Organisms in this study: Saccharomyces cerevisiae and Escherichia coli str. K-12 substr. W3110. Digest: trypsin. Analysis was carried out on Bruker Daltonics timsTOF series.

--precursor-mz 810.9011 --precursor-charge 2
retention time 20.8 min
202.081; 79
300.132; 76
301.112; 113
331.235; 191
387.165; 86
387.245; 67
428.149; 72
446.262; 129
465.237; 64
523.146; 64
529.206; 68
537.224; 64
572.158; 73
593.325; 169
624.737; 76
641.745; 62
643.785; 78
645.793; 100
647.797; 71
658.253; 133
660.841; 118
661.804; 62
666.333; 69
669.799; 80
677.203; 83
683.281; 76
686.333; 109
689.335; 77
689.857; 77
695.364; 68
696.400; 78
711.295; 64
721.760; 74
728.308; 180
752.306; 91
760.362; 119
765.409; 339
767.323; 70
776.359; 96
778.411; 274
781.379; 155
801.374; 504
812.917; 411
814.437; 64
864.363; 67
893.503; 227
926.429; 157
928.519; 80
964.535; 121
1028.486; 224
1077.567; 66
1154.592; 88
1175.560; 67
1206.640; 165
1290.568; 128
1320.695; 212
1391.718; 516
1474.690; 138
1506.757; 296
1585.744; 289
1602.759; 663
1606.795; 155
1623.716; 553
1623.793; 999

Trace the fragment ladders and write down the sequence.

The precursor at m/z 810.9011 with charge 2+ has a neutral mass of 1619.788 Da.

In the y series, reading runs from the C-terminus and begins at water plus a proton (19.018):
y? 331.235: +312.217 = maybe R + R
y? 446.262: +115.027 = D
y? 593.325: +147.063 = F
y? 765.409: +172.084 = a gap (could be A + T, in either order)
y? 893.503: +128.094 = K
y? 964.535: +71.032 = A
y? 1206.640: +242.105 = a gap (could be N + Q, in either order)
y? 1320.695: +114.055 = N
y? 1391.718: +71.023 = A
y? 1506.757: +115.039 = D
Delta mass, final y ion to intact peptide (MH+): 114.04 = N

Starting from a proton (1.007), the b series reads from the N-terminus:
b? 301.112: +300.105 = a gap (could be H + Y, or N + W, in either order)
b? 529.206: +228.094 = a gap (could be D + L/I, or E + V, or M + P, or N + N, in either order)
b? 728.308: +199.102 = a gap (could be A + Q, in either order)
b? 1028.486: +300.178 = a stretch that the mass alone does not identify
b? 1175.560: +147.074 = F
b? 1290.568: +115.008 = D
b? 1474.690: +184.122 = a gap (could be A + L/I, in either order)
Delta (MH+ - H2O - last b): 128.09 = K

b 529.206 plus y 1206.640 differs from the neutral mass plus two protons by 114.04 = N
b 529.206 plus y 964.535 differs from the neutral mass plus two protons by 128.06 = Q

These singly charged ions give only part of the sequence: NDANNQAK[gap 172.084]FD[gap 184.122]K.

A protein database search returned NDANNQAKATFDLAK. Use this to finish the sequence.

The gap of 172.084 is AT, calculated 172.085.
The gap of 184.122 is LA, calculated 184.121.
The whole peptide comes to 1619.790 Da, against 1619.788 measured.

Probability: 99%
Fragment ions: 202.08 = a2; 300.13 = internal ANN; 301.11 = b3; 331.24 = y3; 446.26 = y4; 529.21 = b5; 593.33 = y5; 645.79 = b12²⁺; 660.84 = y12²⁺; 728.31 = b7; 765.41 = y7; 893.50 = y8; 964.54 = y9; 1028.49 = b10; 1175.56 = b11; 1206.64 = y11; 1290.57 = b12; 1320.70 = y12; 1391.72 = y13; 1474.69 = b14; 1506.76 = y14